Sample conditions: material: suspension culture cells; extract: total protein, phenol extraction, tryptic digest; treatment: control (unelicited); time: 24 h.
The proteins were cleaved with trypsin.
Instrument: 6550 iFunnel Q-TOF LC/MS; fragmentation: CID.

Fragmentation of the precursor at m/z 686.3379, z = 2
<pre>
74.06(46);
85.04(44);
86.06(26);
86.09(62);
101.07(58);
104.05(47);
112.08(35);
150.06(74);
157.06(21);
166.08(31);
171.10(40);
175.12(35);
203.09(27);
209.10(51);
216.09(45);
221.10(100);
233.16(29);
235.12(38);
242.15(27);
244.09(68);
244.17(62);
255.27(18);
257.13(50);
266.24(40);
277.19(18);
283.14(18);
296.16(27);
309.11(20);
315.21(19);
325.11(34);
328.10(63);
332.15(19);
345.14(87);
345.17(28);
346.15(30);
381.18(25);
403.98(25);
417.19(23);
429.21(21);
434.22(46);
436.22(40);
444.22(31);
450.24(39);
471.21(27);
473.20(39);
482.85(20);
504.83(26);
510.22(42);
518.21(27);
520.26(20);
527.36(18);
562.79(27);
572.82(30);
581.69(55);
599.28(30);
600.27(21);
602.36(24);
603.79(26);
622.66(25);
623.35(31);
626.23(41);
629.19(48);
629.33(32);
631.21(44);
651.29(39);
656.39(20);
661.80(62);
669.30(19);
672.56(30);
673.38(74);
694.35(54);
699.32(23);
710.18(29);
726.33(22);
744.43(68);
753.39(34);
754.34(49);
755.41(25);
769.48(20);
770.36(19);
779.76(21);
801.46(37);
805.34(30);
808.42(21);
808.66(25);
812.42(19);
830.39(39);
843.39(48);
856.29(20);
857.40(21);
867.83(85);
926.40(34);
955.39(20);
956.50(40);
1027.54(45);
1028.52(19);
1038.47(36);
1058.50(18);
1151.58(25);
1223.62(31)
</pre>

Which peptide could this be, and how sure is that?
TNEAIATAHELAM [99%]

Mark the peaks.
150.06: y1
221.10: y2
600.27: y5
843.39: y8
956.50: y9
1027.54: y10
216.09: b2
345.14: b3
1038.47: b10
1151.58: b11
754.34: y7-H2O
74.06: a1
86.09: immonium L/I
104.05: immonium M

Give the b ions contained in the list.
b2, b3, b10 and b11.